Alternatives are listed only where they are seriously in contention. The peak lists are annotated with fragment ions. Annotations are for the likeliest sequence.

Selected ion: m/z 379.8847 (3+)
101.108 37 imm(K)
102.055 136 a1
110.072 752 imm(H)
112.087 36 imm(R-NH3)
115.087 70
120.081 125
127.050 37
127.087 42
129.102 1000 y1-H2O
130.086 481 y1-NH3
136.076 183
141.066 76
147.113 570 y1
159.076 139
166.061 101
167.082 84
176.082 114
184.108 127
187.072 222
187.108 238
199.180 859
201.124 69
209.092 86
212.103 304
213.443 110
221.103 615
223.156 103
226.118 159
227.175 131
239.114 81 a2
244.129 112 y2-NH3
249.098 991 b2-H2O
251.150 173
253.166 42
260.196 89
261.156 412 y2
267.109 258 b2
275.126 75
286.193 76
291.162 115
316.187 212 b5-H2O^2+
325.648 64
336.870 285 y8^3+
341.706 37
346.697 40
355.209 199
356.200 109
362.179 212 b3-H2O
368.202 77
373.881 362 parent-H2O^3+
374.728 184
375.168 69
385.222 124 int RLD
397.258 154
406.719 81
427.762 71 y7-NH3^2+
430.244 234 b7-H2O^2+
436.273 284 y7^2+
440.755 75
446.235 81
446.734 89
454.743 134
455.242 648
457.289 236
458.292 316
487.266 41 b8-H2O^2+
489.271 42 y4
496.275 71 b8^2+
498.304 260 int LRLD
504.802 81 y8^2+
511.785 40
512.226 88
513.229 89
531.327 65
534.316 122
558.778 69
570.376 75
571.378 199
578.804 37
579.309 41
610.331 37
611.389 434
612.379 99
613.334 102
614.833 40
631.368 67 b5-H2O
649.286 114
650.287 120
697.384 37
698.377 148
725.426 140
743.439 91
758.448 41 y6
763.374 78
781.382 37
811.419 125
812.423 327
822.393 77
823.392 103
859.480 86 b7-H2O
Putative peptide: EHLLRLDNK
Match confidence: confident
Not ruled out: nothing close
PTMs: none
Formula: C49H84N16O15
Intensity explained: 42%
Protein match: Isoform B of DnaJ homolog subfamily B member 6 (Dnajb6, O54946-2)
Observed mass: 1136.632 Da

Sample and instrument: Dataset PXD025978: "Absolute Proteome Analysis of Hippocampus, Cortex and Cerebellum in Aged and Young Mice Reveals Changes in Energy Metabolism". The material is from Mus musculus. The sample: strain: C57BL/10J; extract: SDS lysate, MED FASP LysC and trypsin digest. Protease used: trypsin. Run on Q Exactive HF, fragmented with HCD.